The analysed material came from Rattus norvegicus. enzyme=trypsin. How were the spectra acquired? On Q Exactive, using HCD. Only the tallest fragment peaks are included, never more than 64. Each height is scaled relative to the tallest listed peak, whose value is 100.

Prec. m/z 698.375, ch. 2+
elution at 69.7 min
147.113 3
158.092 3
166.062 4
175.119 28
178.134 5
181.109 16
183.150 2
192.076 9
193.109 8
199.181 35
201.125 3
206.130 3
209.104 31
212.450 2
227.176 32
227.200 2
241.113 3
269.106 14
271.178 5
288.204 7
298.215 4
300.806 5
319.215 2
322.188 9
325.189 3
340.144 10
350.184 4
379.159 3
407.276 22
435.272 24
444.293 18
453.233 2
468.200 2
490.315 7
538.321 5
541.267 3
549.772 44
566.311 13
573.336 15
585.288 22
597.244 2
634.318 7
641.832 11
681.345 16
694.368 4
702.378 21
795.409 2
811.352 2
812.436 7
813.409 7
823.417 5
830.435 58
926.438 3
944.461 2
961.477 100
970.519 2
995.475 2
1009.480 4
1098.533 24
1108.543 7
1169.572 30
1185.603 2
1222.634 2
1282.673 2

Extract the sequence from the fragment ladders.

The precursor m/z of 698.375 at charge 2+ translates to a neutral mass of 1394.735 Da.

With water plus a proton (19.018) as the starting point, the y ladder from the C-terminus reads:
y1 175.119: +156.101 = R
y2 288.204: +113.085 = L/I
y? 444.293: +156.089 = perhaps R, or G + V (order unknown)
y? 573.336: +129.043 = E
y? 702.378: +129.042 = E
y? 830.435: +128.057 = Q
y? 961.477: +131.042 = M
y? 1098.533: +137.056 = H
y? 1169.572: +71.039 = A
y? 1282.673: +113.101 = L/I
Intact peptide (MH+) less the final y ion: 113.07 = L/I

b series read N-terminus first; origin at a proton (1.007):
b2 227.176: +226.169 = tentatively L/I + L/I
b3 298.215: +71.039 = A
b4 435.272: +137.057 = H
b5 566.311: +131.039 = M
b6 694.368: +128.057 = Q
b7 823.417: +129.049 = E
b? 1009.480: +186.063 = perhaps W, or A + D, or E + G (order unknown)
b? 1108.543: +99.063 = V
From: last b ion; to: whole peptide (MH+ - H2O); difference: 269.19 = perhaps L/I + R (order unknown)

From b 1009.480, y 444.293 and the neutral mass: 57.02 = G

LLAHMQEEGVIR matches; calculated mass 1394.734 Da. Telling L from I takes more than these masses.

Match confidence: almost certain, 99%
Fragment ions: 175.12 y1; 288.20 y2; 444.29 y4; 573.34 y5; 702.38 y6; 830.44 y7; 961.48 y8; 1098.53 y9; 549.77 y9++; 1169.57 y10; 585.29 y10++; 1282.67 y11; 641.83 y11++; 227.18 b2; 298.22 b3; 435.27 b4; 566.31 b5; 694.37 b6; 823.42 b7; 1009.48 b9; 1108.54 b10; 158.09 y1-NH3; 271.18 y2-NH3; 812.44 y7-H2O; 813.41 y7-NH3; 944.46 y8-NH3; 199.18 a2; 407.28 a4; 538.32 a5; 181.11 int AH-CO; 209.10 int AH; 241.11 int HM-CO; 269.11 int HM; 322.19 int LAH; 340.14 int AHM; 468.20 int AHMQ